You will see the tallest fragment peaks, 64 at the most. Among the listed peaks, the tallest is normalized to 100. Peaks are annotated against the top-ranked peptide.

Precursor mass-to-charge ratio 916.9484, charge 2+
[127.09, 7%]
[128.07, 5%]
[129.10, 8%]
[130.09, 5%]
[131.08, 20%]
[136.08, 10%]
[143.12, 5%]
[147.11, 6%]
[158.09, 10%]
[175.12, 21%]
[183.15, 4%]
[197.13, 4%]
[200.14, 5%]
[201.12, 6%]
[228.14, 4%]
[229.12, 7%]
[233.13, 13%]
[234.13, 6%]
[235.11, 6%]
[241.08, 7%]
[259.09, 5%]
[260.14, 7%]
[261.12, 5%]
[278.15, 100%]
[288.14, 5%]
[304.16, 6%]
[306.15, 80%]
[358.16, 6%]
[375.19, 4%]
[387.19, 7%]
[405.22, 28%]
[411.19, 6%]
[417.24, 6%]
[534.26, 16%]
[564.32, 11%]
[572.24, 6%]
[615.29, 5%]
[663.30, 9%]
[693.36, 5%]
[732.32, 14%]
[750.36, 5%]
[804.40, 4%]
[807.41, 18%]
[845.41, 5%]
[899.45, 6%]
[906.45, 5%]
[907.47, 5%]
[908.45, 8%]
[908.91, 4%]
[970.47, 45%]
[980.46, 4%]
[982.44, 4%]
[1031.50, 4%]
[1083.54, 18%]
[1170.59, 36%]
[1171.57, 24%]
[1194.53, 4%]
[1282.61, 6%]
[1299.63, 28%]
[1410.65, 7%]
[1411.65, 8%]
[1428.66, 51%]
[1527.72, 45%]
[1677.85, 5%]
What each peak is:
ion	m/z
y1 +R	175.12
y2 +E	304.16
y3 +L	417.24
y4 +F	564.32
y5 +E	693.36
y6 +N	807.41
y7 +Y	970.47
y8 +I	1083.54
y9 +S	1170.59
y10 +E	1299.63
y11 +E	1428.66
y12 +V	1527.72
b2 +[+57.0215]-TF	306.15
b3 +V	405.22
b4 +E	534.26
b5 +E	663.30
y1-NH3	158.09
y10-NH3	1282.61
y11-H2O	1410.65
y11-NH3	1411.65
b2-H2O	288.14
b6-H2O	732.32
b7-H2O	845.41
a1	131.08
a2	278.15
internal SI	201.12
internal VE	229.12
internal EE-H2O	241.08
internal EE	259.09
internal VEE	358.16
Y immonium	136.08
Interpretation: [+57.0215]-TFVEESIYNEFLER
Assignment confidence: likely, 65%
Close rivals: something else, unlikely, 35%

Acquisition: The sample derives from Homo sapiens. Sample conditions: material: kidney biopsy, formalin-fixed paraffin-embedded; clinical group: focal segmental glomerulosclerosis (children). Enzymatic digestion was performed using trypsin. Setup: Q Exactive HF, HCD.